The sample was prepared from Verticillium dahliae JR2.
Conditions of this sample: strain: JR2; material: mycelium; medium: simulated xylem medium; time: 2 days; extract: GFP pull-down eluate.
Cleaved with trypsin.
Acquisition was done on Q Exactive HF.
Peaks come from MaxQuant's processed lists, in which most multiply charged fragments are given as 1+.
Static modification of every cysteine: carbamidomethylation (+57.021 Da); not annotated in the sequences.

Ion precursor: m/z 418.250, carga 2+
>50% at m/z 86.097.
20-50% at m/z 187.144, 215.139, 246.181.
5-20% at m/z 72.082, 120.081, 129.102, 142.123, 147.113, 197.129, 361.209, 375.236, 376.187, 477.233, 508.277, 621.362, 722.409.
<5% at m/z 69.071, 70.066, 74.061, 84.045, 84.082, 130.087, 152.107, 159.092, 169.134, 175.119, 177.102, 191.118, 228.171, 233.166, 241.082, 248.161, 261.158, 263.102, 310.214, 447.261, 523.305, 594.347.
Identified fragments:
m/z 147.11: y(1)
m/z 246.18: y(2)
m/z 361.21: y(3)
m/z 508.28: y(4)
m/z 621.36: y(5)
m/z 722.41: y(6)
m/z 215.14: b(2)
m/z 129.10: y(1)-H2O
m/z 130.09: y(1)-NH3
m/z 228.17: y(2)-H2O
m/z 197.13: b(2)-H2O
m/z 310.21: b(3)-H2O
m/z 187.14: a(2)
m/z 233.17: internal-IF-CO
m/z 261.16: internal-IF
m/z 263.10: internal-FD
m/z 376.19: internal-IFD
m/z 477.23: internal-TIFD
m/z 72.08: immonium V
m/z 74.06: immonium T
m/z 84.08: immonium K-NH3
m/z 86.10: immonium L/I
m/z 120.08: immonium F
Assignment: ITIFDVK
Assignment confidence: 99%
PTMs: none | Share of listed intensity explained: 85% | Bonds covered: 6 of 6 | Protein match: Activator of Hsp90 ATPase AHSA1-like N-terminal domain-containing protein (BJF96_g2998, A0A2J8EUH5) | Taxon: Verticillium dahliae | Termini: one end was not made by the enzyme | Stretches of unproven order: none